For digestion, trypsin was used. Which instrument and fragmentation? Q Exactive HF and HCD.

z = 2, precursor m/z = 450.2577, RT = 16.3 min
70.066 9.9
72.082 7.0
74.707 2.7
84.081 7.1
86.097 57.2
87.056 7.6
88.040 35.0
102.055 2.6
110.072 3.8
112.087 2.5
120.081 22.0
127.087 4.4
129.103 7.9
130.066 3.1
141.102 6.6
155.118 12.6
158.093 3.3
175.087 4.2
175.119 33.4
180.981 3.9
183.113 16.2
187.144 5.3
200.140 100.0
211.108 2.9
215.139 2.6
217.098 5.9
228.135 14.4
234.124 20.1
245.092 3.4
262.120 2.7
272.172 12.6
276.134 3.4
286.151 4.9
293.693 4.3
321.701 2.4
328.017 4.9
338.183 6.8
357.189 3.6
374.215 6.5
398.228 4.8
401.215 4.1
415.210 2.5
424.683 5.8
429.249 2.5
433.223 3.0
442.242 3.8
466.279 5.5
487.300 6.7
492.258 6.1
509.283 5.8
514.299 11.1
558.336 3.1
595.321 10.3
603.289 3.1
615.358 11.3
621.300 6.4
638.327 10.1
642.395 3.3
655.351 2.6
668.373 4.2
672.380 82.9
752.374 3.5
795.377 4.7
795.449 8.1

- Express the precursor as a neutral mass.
  The calculation (m/z − 1.00728) × 2 returns 898.501 Da.

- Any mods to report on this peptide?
  No, none to report.

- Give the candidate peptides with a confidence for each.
  NIGGALAQR
Chance of being right: 0.99

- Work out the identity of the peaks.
  a2 = 200.14; y7 = 672.38; Imm-L/I = 86.10; y1 = 175.12; b2 = 228.14; y6 = 615.36; a1 = 87.06; y4 = 487.30; y3 = 374.22; y2-17 = 286.15; y3-17 = 357.19; y1-17 = 158.09; y5 = 558.34; b2-17 = 211.11; y7-17 = 655.35; Imm-R-17 = 112.09

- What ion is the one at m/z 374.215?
  m/z 374.215 represents y3, namely the last 3 residues (AQR), charge 1+.

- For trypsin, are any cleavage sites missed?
  Missed sites: 0.

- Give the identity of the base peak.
  m/z 200.140 represents a2, namely the first 2 residues (NI), charge 1+, minus CO.

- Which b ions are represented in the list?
  b2.